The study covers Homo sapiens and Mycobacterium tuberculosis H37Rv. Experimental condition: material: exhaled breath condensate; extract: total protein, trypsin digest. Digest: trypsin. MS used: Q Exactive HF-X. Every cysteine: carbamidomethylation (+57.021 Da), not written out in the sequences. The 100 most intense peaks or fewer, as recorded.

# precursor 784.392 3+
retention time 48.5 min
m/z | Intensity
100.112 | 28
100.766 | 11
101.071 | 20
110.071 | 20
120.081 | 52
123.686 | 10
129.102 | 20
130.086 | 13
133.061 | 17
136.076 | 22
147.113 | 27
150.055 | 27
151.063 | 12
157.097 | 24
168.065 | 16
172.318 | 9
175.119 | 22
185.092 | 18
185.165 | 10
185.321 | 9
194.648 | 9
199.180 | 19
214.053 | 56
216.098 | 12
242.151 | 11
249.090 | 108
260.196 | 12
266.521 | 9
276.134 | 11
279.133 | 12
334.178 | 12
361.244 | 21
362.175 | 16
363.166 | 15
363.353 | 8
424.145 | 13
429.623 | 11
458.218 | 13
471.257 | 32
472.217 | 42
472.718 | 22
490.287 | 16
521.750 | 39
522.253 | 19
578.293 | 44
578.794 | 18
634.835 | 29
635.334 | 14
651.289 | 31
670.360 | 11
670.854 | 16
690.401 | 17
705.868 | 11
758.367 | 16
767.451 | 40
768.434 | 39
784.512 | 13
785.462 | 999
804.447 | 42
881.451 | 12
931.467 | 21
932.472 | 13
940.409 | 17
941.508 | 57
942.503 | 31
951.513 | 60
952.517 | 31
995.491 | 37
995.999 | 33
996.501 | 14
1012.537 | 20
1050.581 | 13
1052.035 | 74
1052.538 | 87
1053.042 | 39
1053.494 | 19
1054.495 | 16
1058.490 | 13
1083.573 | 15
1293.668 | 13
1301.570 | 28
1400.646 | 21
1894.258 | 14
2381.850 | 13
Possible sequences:
#1 TM[+15.9949]IQARPEDAGDVFNTVETIK (prob. 0.99)
Backbone bonds with an ion: 12 of 20
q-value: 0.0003
Protein match: Probable fatty oxidation protein FadB (fadB, O53872)
Taxon: Mycobacterium tuberculosis
Residues the ladder does not order: T1-M2, A5-D9, A10-D12, T16-V17
Identified fragments:
101.071	Q immonium
120.081	F immonium
129.102	y1-H2O+
130.086	y1-NH3+
147.113	y1+
185.092	b2-CH4SO+
216.098	internal NT
242.151	internal IQ
249.090	b2+
260.196	y2+
334.178	a3+
361.244	y3+
362.175	b3+
363.166	internal FNT
472.217	b4-H2O+
490.287	y4+
651.289	b12++
690.401	y6+
804.447	y7+
931.467	y17++
951.513	y8+
952.517	y8+ isotope
995.491	y18++
995.999	y18++ isotope
996.501	y18++ 2nd isotope
1050.581	y9+
1052.035	y19++
1052.538	y19++ isotope
1053.042	y19++ 2nd isotope
1058.490	b9+
1293.668	y12+
1301.570	b12+
1400.646	b13+